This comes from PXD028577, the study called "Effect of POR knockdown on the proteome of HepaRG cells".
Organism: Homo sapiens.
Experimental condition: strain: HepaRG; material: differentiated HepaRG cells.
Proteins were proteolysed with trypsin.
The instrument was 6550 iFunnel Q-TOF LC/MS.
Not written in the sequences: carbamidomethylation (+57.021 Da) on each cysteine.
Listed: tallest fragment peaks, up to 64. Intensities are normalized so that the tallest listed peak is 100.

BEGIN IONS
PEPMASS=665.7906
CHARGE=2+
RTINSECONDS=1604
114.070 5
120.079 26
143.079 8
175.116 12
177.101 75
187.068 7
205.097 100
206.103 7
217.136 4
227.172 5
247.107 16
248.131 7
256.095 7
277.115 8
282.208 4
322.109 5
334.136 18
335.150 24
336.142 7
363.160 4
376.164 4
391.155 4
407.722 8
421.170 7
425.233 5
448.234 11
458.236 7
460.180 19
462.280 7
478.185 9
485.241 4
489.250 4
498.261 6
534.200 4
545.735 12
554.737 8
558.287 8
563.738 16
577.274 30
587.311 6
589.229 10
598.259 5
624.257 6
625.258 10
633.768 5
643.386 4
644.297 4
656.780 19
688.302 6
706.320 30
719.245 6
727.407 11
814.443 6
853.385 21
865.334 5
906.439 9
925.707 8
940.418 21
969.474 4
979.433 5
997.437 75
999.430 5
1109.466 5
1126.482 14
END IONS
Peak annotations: [(175.116, "y1"), (335.150, "y2"), (448.234, "y3"), (577.274, "y4"), (706.320, "y5"), (853.385, "y6"), (940.418, "y7"), (997.437, "y8"), (1126.482, "y9"), (563.738, "y9^2"), (205.097, "b2"), (334.136, "b3"), (391.155, "b4"), (478.185, "b5"), (625.258, "b6"), (688.302, "y5-18"), (979.433, "y8-18"), (1109.466, "y9-17"), (554.737, "y9-18^2"), (460.180, "b5-18"), (865.334, "b8-18"), (177.101, "a2"), (656.780, "precursor-18^2"), (421.170, "internal FEGS"), (120.079, "imm(F)")]
Plausible peptides:
1. GFEGSFEELCR (99%)
Calculated monoisotopic mass: 1329.5660 Da | Precursor error: +0.5 ppm | Explained intensity: 69% | Backbone bonds with an ion: 9 of 10 | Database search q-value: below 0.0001 | Taxon: Homo sapiens | Observed mass: 1329.567 Da